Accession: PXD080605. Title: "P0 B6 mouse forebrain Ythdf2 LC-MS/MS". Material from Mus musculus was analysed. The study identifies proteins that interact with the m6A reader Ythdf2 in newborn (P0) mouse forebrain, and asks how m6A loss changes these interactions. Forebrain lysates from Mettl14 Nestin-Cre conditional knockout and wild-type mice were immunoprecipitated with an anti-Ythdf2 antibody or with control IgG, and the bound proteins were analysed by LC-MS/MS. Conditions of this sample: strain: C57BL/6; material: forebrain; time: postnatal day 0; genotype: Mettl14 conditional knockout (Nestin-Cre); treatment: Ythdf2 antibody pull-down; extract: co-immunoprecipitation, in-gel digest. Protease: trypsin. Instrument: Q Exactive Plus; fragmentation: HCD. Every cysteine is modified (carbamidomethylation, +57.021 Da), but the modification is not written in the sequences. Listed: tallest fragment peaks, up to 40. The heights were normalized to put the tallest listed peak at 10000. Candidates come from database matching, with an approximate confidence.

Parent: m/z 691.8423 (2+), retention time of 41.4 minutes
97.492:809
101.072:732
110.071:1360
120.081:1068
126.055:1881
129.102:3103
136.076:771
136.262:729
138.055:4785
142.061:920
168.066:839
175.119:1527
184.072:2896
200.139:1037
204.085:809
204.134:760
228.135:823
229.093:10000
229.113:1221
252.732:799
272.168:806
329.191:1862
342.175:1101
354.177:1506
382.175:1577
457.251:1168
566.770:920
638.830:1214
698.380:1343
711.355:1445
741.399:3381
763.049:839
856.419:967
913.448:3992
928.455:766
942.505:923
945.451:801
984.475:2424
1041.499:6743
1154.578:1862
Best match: unidentified
Measured neutral mass: 1381.670 Da